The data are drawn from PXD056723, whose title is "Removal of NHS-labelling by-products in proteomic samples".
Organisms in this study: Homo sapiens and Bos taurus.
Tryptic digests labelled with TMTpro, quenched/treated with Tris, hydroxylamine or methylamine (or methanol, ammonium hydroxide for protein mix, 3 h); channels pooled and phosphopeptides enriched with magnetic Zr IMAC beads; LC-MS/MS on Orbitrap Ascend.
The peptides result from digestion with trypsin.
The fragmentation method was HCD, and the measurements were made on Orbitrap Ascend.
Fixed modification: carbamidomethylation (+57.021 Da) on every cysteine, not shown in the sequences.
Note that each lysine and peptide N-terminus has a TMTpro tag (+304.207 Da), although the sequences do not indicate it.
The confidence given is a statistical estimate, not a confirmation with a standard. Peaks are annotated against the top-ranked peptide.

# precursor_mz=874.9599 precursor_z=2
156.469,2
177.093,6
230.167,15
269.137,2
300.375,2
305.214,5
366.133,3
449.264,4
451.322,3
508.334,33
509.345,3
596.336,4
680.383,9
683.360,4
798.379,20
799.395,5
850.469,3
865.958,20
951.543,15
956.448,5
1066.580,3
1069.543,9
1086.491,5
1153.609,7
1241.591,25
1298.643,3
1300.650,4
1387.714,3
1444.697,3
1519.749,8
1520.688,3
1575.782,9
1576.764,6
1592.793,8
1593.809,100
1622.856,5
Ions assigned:
451.322  y1
508.334  y2
680.383  y4
951.543  y7
1066.580  y8
1153.609  y9
1300.650  y10
1387.714  y11
449.264  b2
596.336  b3
683.360  b4
956.448  b7
1069.543  b8
1241.591  b10
1298.643  b11
865.958  precursor-H2O(2+)
305.214  tag ion
Possible peptides:
1. GSFSDTGLGDGK [99%]
Error: -10.6 ppm | Protein match: Thyroid hormone receptor-associated protein 3 (THRAP3, Q9Y2W1) | Position in protein: 376-387 | Organism: Homo sapiens | Observed mass: 1747.905 Da | Order taken from the database: T6-G7, G9-D10